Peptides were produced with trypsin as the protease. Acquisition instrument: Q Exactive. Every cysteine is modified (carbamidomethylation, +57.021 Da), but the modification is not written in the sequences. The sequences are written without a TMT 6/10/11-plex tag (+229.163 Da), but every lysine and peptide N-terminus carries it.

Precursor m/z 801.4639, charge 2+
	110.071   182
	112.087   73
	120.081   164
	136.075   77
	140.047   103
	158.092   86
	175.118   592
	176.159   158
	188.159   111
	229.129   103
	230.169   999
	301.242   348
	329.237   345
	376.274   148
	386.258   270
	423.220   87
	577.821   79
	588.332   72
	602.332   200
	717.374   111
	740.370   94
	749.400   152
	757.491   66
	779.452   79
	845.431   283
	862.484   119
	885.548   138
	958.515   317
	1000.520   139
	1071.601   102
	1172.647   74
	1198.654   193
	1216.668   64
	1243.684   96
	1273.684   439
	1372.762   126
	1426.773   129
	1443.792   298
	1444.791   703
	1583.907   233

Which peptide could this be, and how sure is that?
VGW(ox)EQLLTAIAR
Probability correct: 0.90

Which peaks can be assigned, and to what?
imm(R-NH3) 112.087, y1-NH3 158.092, y1 175.118, y2-NH3 229.129, tag ion 230.169, a1 301.242, b1 329.237, b2 386.258, b3 588.332, b4 717.374, y7 757.491, b5 845.431, y8 885.548, b6 958.515, b7 1071.601, b8 1172.647, y10-H2O 1198.654, y10 1216.668, b9 1243.684, y11 1273.684

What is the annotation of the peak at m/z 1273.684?
The ion y11 gives the peak at m/z 1273.684; it corresponds to the last 11 residues (GWEQLLTAIAR), charge 1+.

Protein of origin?
Alpha actinin (NEMVEDRAFT_v1g206855, A7S4X0), residues 719 to 730.

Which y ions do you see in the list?
y1, y7, y8, y10 and y11.

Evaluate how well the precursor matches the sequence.
With a calculated m/z of 801.4643, the error comes to -0.5 ppm.